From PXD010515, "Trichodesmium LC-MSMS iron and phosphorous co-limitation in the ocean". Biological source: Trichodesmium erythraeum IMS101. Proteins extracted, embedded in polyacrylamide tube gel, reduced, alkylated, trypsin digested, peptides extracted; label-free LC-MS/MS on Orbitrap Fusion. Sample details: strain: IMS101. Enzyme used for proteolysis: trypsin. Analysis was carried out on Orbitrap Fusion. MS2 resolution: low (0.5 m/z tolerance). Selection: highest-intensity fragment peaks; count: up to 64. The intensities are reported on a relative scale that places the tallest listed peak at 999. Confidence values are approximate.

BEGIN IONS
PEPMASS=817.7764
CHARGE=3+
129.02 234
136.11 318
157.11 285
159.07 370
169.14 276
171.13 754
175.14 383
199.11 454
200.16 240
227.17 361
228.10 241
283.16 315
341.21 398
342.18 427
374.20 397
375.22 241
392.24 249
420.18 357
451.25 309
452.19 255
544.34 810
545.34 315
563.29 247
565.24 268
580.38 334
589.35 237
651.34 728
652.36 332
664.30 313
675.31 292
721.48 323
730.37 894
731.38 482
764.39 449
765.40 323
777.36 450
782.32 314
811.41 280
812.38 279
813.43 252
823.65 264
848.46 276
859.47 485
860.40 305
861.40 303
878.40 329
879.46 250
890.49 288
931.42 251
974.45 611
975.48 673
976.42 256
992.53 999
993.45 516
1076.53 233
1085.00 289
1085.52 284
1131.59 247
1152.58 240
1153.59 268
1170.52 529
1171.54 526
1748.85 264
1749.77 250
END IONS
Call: VALPANHPFLATNLNNLAELYR
How sure: near certain
Molecular formula: C112H175N31O31; Calculated mass: 2450.3070 Da; Backbone bonds with an ion: 11 of 21; Protein: Tetratricopeptide TPR_2 (Tery_1102, Q116V7); Position in protein: 531-552; Observed mass: 2450.307 Da
Identified fragments:
992.53: y8
730.37: b14^2+
171.13: b2
651.34: y5
975.48: y8-17
993.45: y8 isotope
764.39: y6
175.14: y1
580.38: y4
652.36: y5 isotope
878.40: y7
721.48: b14-18^2+
136.11: Y immonium
451.25: y3
675.31: a7
1085.00: y19^2+
157.11: y1-18
1748.85: y15
976.42: y8-17 isotope
1749.77: y15 isotope
563.29: y4-17
1131.59: b11